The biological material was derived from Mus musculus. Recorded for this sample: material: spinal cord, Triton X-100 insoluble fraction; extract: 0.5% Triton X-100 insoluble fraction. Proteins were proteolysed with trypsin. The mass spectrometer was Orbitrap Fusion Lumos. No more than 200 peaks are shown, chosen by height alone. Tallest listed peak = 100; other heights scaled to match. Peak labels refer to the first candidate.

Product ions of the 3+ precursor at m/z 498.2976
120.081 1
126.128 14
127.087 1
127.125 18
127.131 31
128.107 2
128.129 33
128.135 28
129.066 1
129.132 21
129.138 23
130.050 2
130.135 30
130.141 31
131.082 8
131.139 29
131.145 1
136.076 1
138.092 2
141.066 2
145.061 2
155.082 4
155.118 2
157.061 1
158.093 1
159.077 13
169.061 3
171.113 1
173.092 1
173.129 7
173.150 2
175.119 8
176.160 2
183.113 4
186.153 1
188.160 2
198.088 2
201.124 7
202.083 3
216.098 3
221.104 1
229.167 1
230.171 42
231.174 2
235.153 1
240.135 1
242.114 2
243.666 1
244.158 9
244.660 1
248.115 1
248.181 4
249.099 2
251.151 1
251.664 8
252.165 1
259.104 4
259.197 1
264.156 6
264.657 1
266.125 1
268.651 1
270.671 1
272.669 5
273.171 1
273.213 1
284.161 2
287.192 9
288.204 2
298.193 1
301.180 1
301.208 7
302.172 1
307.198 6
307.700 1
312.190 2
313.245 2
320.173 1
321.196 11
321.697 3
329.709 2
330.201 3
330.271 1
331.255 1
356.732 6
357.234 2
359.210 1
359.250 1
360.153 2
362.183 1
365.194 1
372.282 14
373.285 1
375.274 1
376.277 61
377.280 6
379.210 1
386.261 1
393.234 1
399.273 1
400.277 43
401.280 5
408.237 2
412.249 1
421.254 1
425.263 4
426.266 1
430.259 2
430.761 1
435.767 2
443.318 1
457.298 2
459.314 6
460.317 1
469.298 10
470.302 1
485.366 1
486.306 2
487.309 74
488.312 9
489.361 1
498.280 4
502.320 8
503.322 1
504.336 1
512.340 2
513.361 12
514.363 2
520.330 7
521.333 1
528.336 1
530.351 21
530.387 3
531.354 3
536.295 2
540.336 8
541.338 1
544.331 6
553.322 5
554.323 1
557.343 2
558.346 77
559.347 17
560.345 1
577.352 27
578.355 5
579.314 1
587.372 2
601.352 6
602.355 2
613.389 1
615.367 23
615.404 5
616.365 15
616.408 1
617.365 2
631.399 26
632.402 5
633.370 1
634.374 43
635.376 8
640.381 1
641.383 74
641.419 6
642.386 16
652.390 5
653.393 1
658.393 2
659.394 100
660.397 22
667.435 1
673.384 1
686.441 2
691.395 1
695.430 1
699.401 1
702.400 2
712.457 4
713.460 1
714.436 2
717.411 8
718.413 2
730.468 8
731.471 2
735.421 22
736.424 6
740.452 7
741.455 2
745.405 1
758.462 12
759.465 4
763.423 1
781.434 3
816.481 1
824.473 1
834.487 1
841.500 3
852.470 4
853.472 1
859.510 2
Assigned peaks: 175.12 is y1, 288.20 is y2, 425.26 is y3, 553.32 is y4, 652.39 is y5, 781.43 is y6, 852.47 is y7, 301.21 is b1, 400.28 is b2, 513.36 is b3, 641.42 is b4, 712.46 is b5, 841.50 is b6, 158.09 is y1-NH3, 408.24 is y3-NH3, 536.30 is y4-NH3, 268.65 is y4-NH3++, 763.42 is y6-H2O, 695.43 is b5-NH3, 824.47 is b6-NH3, 273.21 is a1, 372.28 is a2, 485.37 is a3, 230.17 is cleaved tag, 126.13 is tag reporter, 127.13 is tag reporter, 127.13 is tag reporter, 128.13 is tag reporter, 128.14 is tag reporter, 129.13 is tag reporter, 129.14 is tag reporter, 130.14 is tag reporter, 130.14 is tag reporter, 131.14 is tag reporter, 131.15 is tag reporter, 231.17 is cleaved tag M+1, 373.29 is a2 M+1, 401.28 is b2 M+1, 426.27 is y3 M+1, 514.36 is b3 M+1, 554.32 is y4 M+1, 653.39 is y5 M+1, 713.46 is b5 M+1, 853.47 is y7 M+1
Putative IDs:
1. [TMT6plex]-AVLQAEVQHLR, high, 90%
Precursor error: -1.0 ppm
Bonds covered: 10 of 10
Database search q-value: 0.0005
Protein match: Signal-induced proliferation-associated 1-like protein 2 (Sipa1l2, Q80TE4)
Observed mass: 1491.871 Da